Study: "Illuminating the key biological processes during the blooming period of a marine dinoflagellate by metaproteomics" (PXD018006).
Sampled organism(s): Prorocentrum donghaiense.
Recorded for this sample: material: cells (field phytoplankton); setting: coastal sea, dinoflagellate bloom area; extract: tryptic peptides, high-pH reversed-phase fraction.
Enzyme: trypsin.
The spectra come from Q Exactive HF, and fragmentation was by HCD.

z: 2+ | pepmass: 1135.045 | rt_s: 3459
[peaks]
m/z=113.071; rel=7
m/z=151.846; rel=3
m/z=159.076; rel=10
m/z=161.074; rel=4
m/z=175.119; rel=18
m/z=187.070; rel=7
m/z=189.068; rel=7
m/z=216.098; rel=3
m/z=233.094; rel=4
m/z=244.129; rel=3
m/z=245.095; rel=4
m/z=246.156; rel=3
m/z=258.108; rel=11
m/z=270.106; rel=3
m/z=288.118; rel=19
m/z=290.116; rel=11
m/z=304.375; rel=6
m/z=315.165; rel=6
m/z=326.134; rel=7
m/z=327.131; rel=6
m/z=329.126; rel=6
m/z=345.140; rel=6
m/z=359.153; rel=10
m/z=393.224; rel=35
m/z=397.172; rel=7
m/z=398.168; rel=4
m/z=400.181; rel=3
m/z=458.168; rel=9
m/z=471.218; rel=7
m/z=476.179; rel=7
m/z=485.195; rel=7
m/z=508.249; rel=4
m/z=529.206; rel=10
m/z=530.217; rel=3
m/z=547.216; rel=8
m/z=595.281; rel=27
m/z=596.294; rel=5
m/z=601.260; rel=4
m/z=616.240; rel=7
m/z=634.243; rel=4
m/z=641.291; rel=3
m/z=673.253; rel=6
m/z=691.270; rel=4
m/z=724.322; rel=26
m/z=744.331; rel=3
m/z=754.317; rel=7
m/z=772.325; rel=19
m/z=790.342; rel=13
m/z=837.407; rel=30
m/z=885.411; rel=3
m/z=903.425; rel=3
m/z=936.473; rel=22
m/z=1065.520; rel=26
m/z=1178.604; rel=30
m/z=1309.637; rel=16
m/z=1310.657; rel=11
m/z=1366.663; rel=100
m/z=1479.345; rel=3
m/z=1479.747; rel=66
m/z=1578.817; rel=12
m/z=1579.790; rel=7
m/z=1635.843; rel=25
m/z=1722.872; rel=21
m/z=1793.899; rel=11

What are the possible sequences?
GMTGEASGVIGMLEVIESDFAR (prob. 99%)

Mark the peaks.
y1 at 175.119 | y2 at 246.156 | y3 at 393.224 | y4 at 508.249 | y5 at 595.281 | y6 at 724.322 | y7 at 837.407 | y8 at 936.473 | y9 at 1065.520 | y10 at 1178.604 | y11 at 1309.637 | y12 at 1366.663 | y13 at 1479.747 | y14 at 1578.817 | y15 at 1635.843 | y16 at 1722.872 | y17 at 1793.899 | b2 at 189.068 | b3 at 290.116 | b5 at 476.179 | b6 at 547.216 | b7 at 634.243 | b8 at 691.270 | b9 at 790.342 | b10 at 903.425 | b4-18 at 329.126 | b5-18 at 458.168 | b6-18 at 529.206 | b7-18 at 616.240 | b8-18 at 673.253 | b9-18 at 772.325 | b10-18 at 885.411 | a2 at 161.074 | int. TG at 159.076 | int. GE at 187.070 | int. ASG at 216.098 | int. MT at 233.094 | int. SGV at 244.129 | int. GEA at 258.108 | int. TGE-18 at 270.106 | int. TGE at 288.118 | int. ASGV at 315.165 | int. GEAS at 345.140 | int. TGEA at 359.153

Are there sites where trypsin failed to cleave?
No.

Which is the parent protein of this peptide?
Uncharacterized protein (PCOR1329_LOCUS19155, A0ABN9RBY0, Prorocentrum cordatum), residues 596 to 617.